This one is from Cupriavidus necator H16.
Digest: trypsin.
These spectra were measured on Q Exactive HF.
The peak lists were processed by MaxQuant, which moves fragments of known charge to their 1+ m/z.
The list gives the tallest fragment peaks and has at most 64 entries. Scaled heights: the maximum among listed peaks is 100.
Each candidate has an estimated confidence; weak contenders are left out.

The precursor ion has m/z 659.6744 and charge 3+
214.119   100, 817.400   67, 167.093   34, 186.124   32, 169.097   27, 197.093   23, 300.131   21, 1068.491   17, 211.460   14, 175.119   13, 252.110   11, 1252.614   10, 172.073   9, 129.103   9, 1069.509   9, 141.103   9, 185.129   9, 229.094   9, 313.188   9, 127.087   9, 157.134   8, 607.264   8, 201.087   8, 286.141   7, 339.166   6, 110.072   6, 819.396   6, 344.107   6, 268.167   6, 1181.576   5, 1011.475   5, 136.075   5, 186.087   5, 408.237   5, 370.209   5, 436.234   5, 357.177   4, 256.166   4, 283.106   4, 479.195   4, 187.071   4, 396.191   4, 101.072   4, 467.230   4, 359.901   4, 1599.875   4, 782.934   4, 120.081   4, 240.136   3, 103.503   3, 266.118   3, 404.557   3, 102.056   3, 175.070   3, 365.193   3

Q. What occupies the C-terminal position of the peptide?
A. R = arginine.

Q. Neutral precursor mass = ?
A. 1976.001 Da, found by subtracting 1.00728 from the m/z and multiplying the difference by 3.

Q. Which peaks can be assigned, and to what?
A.
m/z 175.12: y1 +R
m/z 479.20: y4 +SGC[Carbamidomethyl]
m/z 607.26: y6 +GA
m/z 817.40: y8 +PI
m/z 1011.48: y9 +H[Carbamidomethyl]
m/z 1068.49: y10 +G
m/z 1181.58: y11 +I
m/z 1252.61: y12 +A
m/z 214.12: b2 +VN
m/z 313.19: b3 +V
m/z 197.09: b2-17
m/z 467.23: b5-17
m/z 186.12: a2
m/z 157.13: internal AI-28
m/z 172.07: internal NG
m/z 185.13: internal AI
m/z 186.09: internal GGA
m/z 229.09: internal NGG
m/z 252.11: internal GH[Carbamidomethyl]
m/z 256.17: internal AIA
m/z 268.17: internal PIG
m/z 300.13: internal NGGA
m/z 365.19: internal IGH[Carbamidomethyl]
m/z 110.07: H immonium

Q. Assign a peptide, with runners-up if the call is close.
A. VNVNGGAIAIGH[Carbamidomethyl]PIGASGC[Carbamidomethyl]R - fairly confident, 90%

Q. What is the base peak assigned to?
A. The ion at m/z 214.119 is b2, corresponding to the first 2 residues (VN), charge 1+.

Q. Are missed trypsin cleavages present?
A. No missed cleavages.